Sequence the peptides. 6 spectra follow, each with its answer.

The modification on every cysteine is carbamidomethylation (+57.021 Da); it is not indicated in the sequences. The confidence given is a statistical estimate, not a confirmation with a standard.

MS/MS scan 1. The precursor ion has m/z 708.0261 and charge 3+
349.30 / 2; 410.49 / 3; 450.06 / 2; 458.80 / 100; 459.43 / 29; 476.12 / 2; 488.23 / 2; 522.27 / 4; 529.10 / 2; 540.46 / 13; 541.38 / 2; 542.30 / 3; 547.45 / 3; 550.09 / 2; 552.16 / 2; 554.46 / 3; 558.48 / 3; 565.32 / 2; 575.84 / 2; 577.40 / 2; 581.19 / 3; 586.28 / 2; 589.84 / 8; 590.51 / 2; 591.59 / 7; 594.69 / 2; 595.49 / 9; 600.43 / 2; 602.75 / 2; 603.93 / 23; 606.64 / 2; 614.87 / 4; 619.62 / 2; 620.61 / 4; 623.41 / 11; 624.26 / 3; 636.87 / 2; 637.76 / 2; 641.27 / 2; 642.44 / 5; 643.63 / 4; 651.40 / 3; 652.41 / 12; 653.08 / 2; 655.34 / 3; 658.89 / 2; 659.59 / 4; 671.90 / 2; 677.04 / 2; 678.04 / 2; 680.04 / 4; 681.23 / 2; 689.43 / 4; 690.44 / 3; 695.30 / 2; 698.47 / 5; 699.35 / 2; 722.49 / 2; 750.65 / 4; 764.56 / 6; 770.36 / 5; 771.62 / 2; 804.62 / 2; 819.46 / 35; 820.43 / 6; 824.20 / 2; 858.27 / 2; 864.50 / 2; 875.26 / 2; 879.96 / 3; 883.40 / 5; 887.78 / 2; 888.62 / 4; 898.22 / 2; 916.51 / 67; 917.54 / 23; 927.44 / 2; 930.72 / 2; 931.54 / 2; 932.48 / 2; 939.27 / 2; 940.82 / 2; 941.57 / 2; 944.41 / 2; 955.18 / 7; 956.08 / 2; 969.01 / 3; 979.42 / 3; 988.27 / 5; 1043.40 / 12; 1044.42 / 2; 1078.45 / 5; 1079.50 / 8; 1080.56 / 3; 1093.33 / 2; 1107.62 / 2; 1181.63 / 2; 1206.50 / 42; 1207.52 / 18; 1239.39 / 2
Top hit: LKAENVDICYPPVFQSGGK
Assignment confidence: confident
Annotation: 458.80 = y9^2+ | 522.27 = b9^2+ | 540.46 = y10^2+ | 603.93 = b10^2+ | 623.41 = y6 | 624.26 = y6 isotope | 652.41 = b11^2+ | 655.34 = b6 | 677.04 = y12^2+ | 770.36 = b7 | 819.46 = y8 | 820.43 = y8 isotope | 883.40 = b8 | 916.51 = y9 | 917.54 = y9 isotope | 931.54 = b16^2+ | 1043.40 = b9 | 1044.42 = b9 isotope | 1079.50 = y10 | 1080.56 = y10 isotope | 1206.50 = b10 | 1207.52 = b10 isotope

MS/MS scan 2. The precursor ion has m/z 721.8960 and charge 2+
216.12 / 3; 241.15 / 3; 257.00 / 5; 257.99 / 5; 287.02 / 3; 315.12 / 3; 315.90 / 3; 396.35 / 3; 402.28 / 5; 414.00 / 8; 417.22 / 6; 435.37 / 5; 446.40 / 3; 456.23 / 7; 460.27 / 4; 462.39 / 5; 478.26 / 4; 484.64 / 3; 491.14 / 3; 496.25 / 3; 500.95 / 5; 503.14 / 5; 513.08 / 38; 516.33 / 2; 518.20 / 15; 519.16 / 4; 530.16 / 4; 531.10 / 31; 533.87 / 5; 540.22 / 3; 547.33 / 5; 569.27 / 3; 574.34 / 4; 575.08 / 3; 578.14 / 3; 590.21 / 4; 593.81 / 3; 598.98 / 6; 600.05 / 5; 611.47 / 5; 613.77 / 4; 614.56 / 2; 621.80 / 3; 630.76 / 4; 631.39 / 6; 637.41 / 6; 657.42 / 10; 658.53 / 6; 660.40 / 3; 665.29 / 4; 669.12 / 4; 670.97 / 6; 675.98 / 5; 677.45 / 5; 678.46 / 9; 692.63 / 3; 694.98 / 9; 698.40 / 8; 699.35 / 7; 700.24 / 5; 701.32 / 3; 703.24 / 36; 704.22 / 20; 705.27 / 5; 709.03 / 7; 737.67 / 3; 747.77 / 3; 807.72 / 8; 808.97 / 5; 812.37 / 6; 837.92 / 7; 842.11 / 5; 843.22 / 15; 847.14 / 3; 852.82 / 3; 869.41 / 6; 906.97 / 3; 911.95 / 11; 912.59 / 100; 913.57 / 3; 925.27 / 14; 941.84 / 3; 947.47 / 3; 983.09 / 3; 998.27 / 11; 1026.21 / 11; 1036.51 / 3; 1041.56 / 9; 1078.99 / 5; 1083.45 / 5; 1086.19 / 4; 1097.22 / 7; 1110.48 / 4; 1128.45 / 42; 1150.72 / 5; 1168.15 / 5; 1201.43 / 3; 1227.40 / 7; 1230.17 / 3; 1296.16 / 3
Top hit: SGAVSEPALLTAAQK
Assignment confidence: confident
Annotation: 257.00 = y2-H2O | 257.99 = y2-NH3 | 287.02 = a4 | 315.12 = b4 | 417.22 = y4 | 503.14 = a6 | 513.08 = b6-H2O | 518.20 = y5 | 519.16 = y5 isotope | 531.10 = b6 | 678.46 = y14^2+ | 812.37 = b9 | 912.59 = y9 | 913.57 = y9 isotope | 925.27 = b10 | 998.27 = a11 | 1026.21 = b11 | 1041.56 = y10 | 1110.48 = y11-H2O | 1128.45 = y11

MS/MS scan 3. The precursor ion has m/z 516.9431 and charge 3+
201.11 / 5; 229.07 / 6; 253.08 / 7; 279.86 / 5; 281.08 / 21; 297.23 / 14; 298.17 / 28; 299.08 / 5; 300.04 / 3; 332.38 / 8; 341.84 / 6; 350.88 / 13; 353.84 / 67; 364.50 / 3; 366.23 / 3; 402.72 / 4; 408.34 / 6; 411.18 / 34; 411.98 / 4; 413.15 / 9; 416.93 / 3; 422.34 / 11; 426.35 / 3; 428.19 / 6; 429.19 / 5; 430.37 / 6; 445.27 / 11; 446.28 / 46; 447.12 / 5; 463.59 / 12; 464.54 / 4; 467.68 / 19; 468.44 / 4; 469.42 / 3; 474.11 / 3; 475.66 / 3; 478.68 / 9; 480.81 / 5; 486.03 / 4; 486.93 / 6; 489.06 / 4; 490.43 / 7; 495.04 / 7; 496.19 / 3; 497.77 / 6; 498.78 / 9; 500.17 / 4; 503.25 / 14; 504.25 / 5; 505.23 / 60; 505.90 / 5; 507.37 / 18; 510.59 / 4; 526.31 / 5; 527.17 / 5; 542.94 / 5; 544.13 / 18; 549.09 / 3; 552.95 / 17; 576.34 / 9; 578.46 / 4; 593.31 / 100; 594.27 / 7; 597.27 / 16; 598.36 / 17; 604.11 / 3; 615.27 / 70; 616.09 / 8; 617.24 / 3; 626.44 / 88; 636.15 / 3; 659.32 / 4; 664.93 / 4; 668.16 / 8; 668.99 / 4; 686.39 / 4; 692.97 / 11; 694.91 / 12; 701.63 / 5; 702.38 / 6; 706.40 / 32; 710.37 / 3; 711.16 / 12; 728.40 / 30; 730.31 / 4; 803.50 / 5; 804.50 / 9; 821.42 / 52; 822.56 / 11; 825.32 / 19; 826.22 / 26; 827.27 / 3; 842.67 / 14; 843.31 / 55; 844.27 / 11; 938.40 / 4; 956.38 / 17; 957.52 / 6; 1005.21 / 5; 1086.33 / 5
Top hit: CHFVAIDIFNGKK
Assignment confidence: confident
Annotation: 297.23 = y5^2+ | 298.17 = b2 | 353.84 = y6^2+ | 411.18 = y7^2+ | 413.15 = b7-H2O^2+ | 422.34 = b7^2+ | 445.27 = b3 | 446.28 = y4 | 447.12 = y4 isotope | 463.59 = y12^3+ | 467.68 = y8^2+ | 478.68 = b8^2+ | 503.25 = y9^2+ | 544.13 = b4 | 552.95 = y10^2+ | 576.34 = y5-NH3 | 593.31 = y5 | 594.27 = y5 isotope | 597.27 = b5-H2O | 615.27 = b5 | 616.09 = b5 isotope | 626.44 = y11^2+ | 692.97 = b12-H2O^2+ | 694.91 = y12^2+ | 706.40 = y6 | 710.37 = b6-H2O | 728.40 = b6 | 821.42 = y7 | 822.56 = y7 isotope | 825.32 = b7-H2O | 843.31 = b7 | 844.27 = b7 isotope | 938.40 = b8-H2O | 956.38 = b8 | 957.52 = b8 isotope

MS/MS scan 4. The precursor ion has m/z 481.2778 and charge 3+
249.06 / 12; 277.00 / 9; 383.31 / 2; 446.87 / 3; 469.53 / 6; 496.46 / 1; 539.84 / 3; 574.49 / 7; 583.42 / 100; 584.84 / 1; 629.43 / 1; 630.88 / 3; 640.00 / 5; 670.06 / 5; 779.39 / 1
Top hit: YLSSVLFESIKR
Assignment confidence: confident
Annotation: 249.06 = a2 | 277.00 = b2 | 446.87 = y7^2+ | 539.84 = y9^2+ | 574.49 = y10-H2O^2+ | 583.42 = y10^2+ | 630.88 = y11-H2O^2+ | 640.00 = y11^2+ | 779.39 = y6

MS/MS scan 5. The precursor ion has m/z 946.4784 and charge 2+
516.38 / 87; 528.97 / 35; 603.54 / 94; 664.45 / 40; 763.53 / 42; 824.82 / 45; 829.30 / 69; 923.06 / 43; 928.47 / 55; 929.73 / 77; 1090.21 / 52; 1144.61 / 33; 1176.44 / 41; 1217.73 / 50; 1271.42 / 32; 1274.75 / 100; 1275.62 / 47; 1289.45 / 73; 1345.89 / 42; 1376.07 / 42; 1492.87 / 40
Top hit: GGDAVFAGDSSVLLSAVGNR
Assignment confidence: probable
Annotation: 516.38 = y5 | 603.54 = y6 | 829.30 = y8 | 928.47 = y9 | 1176.44 = b13 | 1217.73 = y12 | 1274.75 = y13 | 1275.62 = y13 isotope | 1345.89 = y14 | 1492.87 = y15

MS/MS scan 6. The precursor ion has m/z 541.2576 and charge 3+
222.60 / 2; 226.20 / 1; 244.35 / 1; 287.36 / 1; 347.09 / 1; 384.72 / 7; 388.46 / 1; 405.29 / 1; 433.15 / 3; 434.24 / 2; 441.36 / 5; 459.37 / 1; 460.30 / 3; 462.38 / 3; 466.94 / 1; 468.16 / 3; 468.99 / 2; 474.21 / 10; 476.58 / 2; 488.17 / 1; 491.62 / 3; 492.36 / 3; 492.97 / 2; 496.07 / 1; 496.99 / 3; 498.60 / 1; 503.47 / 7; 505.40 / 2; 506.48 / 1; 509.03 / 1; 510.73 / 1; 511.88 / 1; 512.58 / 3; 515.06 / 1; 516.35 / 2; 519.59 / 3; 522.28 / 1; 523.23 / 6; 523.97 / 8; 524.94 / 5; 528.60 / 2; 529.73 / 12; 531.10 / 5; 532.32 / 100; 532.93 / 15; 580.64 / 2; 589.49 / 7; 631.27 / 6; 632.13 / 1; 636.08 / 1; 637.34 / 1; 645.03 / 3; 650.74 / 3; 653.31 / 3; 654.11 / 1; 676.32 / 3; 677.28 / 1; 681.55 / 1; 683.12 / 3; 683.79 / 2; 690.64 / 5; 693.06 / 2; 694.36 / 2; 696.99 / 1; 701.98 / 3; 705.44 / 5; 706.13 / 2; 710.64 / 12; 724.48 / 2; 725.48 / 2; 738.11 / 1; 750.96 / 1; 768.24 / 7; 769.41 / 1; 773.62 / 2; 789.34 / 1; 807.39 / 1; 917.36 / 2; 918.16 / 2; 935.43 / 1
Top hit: SDNQEMSKEELRR
Assignment confidence: probable
Annotation: 474.21 = y11^3+ | 653.31 = y10^2+ | 705.44 = b6 | 710.64 = y11^2+

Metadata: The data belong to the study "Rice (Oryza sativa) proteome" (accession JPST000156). This sample is of Oryza sativa origin. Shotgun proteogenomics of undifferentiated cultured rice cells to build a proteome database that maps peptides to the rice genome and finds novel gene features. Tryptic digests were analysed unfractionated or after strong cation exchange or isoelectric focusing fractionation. Proteins were subjected to digestion with trypsin. Instrument: LTQ Orbitrap. Fragment masses are of low resolution, good to about 0.5 m/z.